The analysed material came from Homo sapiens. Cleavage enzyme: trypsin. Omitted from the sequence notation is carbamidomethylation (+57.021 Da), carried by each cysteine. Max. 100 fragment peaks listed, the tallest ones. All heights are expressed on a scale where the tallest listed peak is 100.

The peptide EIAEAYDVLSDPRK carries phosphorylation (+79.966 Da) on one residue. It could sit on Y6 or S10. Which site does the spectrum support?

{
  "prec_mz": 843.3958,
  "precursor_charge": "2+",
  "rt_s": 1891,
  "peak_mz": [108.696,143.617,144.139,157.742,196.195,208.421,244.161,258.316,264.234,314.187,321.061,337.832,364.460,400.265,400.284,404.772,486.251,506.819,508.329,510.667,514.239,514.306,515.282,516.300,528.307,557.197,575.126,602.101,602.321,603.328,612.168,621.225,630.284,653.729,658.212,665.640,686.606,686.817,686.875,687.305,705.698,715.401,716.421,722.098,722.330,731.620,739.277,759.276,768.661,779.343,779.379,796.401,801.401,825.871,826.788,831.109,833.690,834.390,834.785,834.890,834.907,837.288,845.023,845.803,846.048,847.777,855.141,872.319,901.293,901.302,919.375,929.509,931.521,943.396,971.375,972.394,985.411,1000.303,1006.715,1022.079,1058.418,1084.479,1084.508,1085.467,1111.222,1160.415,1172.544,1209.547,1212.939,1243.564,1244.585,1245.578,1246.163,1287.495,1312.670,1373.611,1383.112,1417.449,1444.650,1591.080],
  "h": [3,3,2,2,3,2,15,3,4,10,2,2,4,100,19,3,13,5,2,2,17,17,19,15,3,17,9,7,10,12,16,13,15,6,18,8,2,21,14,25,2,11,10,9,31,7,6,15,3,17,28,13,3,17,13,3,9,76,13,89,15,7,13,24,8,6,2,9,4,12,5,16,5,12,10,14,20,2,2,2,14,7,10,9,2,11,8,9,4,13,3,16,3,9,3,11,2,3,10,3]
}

Assigned site Y6: EIAEAY[Phospho]DVLSDPRK. y6 at 715.401, y8 at 929.509 and b8 at 971.375 will fit Y6 but will not fit S10.

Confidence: very high, 99%
Fragment assignments: 400.265 [y3], 602.321 [y5], 686.817 [y11^2], 715.401 [y6], 722.330 [y12^2], 739.277 [b6-H2O], 834.390 [precursor-H2O^2], 834.890 [precursor-NH3^2], 872.319 [b7], 929.509 [y8], 971.375 [b8], 1084.479 [b9], 1172.544 [y9], 1243.564 [y10]